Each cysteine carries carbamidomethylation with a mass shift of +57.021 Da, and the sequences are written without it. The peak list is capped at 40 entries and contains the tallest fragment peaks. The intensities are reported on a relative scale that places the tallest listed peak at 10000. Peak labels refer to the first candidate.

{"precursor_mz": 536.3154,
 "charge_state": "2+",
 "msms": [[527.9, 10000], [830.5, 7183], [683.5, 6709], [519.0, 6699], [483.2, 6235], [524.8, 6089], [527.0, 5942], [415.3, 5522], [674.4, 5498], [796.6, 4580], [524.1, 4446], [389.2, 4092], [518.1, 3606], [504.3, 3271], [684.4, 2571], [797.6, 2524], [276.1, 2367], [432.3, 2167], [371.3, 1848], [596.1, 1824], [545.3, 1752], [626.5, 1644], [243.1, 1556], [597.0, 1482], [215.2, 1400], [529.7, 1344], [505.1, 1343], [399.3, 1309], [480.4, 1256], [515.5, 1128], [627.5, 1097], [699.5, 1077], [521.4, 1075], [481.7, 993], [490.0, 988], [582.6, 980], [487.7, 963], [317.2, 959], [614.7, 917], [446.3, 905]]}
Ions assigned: y3 +GIK 317.2 | y6 +PVI 626.5 | y7 +G 683.5 | y8 +L 796.6 | b2 +M[+15.9949]Q 276.1 | b3 +L 389.2 | b4 +G 446.3 | b3-H2O 371.3 | y7 13C 684.4 | y8 13C 797.6
Proposed peptide: M[+15.9949]QLGPVIGIK
Estimated probability: 80%
Competing matches: M[+15.9949]QLGPVLGIK 15%
Precursor neutral mass: 1070.616 Da

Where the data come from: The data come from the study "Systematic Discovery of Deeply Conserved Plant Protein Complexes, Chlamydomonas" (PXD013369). Species sampled: Chlamydomonas reinhardtii. Sample details: run type: fraction series; strain: UTEX 2337 (cell wall-less); material: whole cells; extract: nuclear extract (CelLytic PN kit); method: size exclusion fractionation (BioSep-SEC-s4000), Orbitrap Fusion; fraction: 27. The enzyme used for digestion was trypsin. MS2 resolution: low (0.5 m/z tolerance).